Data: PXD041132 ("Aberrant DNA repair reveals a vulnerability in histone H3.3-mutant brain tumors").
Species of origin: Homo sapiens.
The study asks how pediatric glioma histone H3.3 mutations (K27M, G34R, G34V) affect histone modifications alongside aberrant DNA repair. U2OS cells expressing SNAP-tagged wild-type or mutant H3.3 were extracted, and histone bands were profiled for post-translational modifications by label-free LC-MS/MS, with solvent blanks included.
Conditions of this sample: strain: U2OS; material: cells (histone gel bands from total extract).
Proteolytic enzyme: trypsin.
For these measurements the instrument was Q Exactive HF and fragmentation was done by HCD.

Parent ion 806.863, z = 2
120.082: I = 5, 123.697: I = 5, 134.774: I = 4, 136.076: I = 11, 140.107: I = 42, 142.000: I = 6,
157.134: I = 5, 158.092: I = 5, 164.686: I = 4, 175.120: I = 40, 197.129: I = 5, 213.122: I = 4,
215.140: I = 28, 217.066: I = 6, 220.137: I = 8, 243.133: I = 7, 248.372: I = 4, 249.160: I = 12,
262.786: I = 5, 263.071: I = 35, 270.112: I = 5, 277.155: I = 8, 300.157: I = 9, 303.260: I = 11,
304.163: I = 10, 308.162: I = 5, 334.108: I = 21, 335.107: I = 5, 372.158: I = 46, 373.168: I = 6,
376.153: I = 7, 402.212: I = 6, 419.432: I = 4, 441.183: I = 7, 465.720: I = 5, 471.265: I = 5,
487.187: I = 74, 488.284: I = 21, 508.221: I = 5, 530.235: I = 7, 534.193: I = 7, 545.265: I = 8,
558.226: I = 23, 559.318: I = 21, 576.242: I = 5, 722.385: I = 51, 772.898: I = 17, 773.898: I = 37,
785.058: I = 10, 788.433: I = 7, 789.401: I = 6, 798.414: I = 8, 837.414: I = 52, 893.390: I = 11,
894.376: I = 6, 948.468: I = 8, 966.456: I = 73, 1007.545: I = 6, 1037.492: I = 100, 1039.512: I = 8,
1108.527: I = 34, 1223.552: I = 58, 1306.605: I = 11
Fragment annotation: 175.120 y1 +R, 304.163 y2 +E, 488.284 y3 +K[Propionyl], 559.318 y4 +A, 722.385 y5 +Y, 837.414 y6 +D, 966.456 y7 +E, 1037.492 y8 +A, 1108.527 y9 +A, 1223.552 y10 +D, 243.133 b2 +EI, 576.242 b5 +M[Oxidation]DA, 158.092 y1-NH3, 372.158 b3-H2O, 487.187 b4-H2O, 558.226 b5-H2O, 215.140 a2, 263.071 int(M[Oxidation]D), 334.108 int(M[Oxidation]DA), 376.153 int(IM[Oxidation]D), 136.076 immonium Y
Rank 1: EIM[Oxidation]DAAEDYAK[Propionyl]ER (90%)
PTMs: oxidation on M3 and propionylation on K11 | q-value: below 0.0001 | Protein match: Aspartate--tRNA ligase, cytoplasmic (DARS1, P14868) | Location: 16-28 | Protein's organism: Homo sapiens | Order not shown by the fragments: E1-I2